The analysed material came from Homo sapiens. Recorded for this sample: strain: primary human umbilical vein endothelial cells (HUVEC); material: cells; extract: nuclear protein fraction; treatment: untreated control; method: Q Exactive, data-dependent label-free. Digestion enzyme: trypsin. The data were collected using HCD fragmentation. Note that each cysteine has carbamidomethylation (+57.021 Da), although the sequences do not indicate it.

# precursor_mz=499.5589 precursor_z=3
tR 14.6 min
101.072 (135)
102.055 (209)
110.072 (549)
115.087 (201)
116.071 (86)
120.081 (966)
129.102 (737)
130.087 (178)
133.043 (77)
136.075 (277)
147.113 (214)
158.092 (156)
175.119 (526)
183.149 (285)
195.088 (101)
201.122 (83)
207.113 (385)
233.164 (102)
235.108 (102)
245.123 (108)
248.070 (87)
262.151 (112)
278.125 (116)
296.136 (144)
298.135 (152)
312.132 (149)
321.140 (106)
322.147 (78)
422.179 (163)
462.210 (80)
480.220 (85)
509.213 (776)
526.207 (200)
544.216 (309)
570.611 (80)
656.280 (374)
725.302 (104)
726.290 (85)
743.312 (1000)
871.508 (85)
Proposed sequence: TM(ox)HGTPISFSCSR
How sure: very strong, 99%
Modified residues: oxidation on M2 | Mass error: +0.1 ppm | Share of listed intensity explained: 71% | Protein: Stabilin-1 (STAB1, Q9NY15) | Protein positions: 1818-1830 | Protein's organism: Homo sapiens | Neutral mass: 1495.655 Da | Order not shown by the fragments: T1-T5
Annotated peaks:
101.072 (135) <?>
102.055 (209) <?>
110.072 (549) <immonium H>
115.087 (201) <?>
116.071 (86) <?>
120.081 (966) <immonium F>
129.102 (737) <?>
130.087 (178) <?>
133.043 (77) <immonium C(cam)>
136.075 (277) <?>
147.113 (214) <?>
158.092 (156) <y1-NH3>
175.119 (526) <y1>
183.149 (285) <?>
195.088 (101) <int(HG)>
201.122 (83) <int(IS)>
207.113 (385) <int(SF-CO)>
233.164 (102) <?>
235.108 (102) <int(SF)>
245.123 (108) <y2-NH3>
248.070 (87) <int(SC)>
262.151 (112) <y2>
278.125 (116) <int(HGT-H2O)>
296.136 (144) <int(HGT)>
298.135 (152) <?>
312.132 (149) <b6-H2O++>
321.140 (106) <b6++>
322.147 (78) <b3-CH4SO>
422.179 (163) <y3>
462.210 (80) <?>
480.220 (85) <b5-CH4SO>
509.213 (776) <y4>
526.207 (200) <b5-H2O>
544.216 (309) <b5>
570.611 (80) <?>
656.280 (374) <y5>
725.302 (104) <y6-H2O>
726.290 (85) <y6-NH3>
743.312 (1000) <y6>
871.508 (85) <?>